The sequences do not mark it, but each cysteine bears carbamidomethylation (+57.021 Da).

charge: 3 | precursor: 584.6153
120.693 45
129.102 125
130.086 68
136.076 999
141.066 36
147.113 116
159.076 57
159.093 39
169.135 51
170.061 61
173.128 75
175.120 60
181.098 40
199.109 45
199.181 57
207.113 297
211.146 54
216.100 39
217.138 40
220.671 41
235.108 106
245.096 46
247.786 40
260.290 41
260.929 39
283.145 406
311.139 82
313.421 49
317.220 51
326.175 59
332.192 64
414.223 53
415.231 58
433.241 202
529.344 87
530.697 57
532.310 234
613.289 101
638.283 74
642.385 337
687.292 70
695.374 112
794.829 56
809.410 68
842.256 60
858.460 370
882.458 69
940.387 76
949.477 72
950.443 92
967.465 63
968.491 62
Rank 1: YASATSGFGTNYVTGQK
How sure: 0.99
Molecular formula: C77H114N20O27
Error: +4.5 ppm
Bond coverage: 8 of 16
Precursor neutral mass: 1750.824 Da
Order not fixed by the main ion series: Y1-A2, S3-G7, F8-T10, G15-Q16
Fragment ions:
  147.113 y1
  332.192 y3
  433.241 y4
  532.310 y5
  695.374 y6
  809.410 y7
  235.108 b2
  638.283 b7
  129.102 y1-H2O
  130.086 y1-NH3
  415.231 y4-H2O
  949.477 y9-H2O
  207.113 a2
  141.066 internal AS-H2O
  159.076 internal AS
  216.100 internal TN
  136.076 imm(Y)

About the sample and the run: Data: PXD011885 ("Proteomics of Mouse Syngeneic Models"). Organism of origin: Mus musculus. Conditions of this sample: strain: RENCA; tumor type: renal cancer; extract: membrane-enriched fraction. The peptides come from proteins digested with trypsin. Mass spectrometer: Q Exactive. Fragmentation method: HCD.